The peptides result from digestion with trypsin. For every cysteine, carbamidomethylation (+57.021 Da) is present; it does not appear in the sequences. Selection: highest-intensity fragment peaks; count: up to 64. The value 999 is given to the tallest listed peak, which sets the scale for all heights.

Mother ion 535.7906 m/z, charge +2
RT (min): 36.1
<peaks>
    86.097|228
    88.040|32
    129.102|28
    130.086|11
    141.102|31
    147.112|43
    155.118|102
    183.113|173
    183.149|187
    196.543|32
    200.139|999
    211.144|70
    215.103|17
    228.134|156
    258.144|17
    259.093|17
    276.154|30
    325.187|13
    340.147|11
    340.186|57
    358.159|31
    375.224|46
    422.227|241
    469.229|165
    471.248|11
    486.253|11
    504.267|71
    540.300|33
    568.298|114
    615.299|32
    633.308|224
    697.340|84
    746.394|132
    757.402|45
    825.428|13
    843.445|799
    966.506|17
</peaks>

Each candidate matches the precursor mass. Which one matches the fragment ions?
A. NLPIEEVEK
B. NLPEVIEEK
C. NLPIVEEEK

A, peptide NLPIEEVEK.

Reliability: secure, 99%
Marked peaks: {"147.112": "y1", "276.154": "y2", "375.224": "y3", "504.267": "y4", "633.308": "y5", "746.394": "y6", "843.445": "y7", "422.227": "y7²⁺", "228.134": "b2", "325.187": "b3", "129.102": "y1-H2O", "130.086": "y1-NH3", "258.144": "y2-H2O", "486.253": "y4-H2O", "615.299": "y5-H2O", "825.428": "y7-H2O", "200.139": "a2", "183.149": "int(LP-CO)", "211.144": "int(LP)", "259.093": "int(EE)", "340.147": "int(EEV-H2O)", "340.186": "int(PIE)", "358.159": "int(EEV)", "469.229": "int(PIEE)", "471.248": "int(IEEV)", "568.298": "int(PIEEV)", "697.340": "int(PIEEVE)", "86.097": "imm(L/I)"}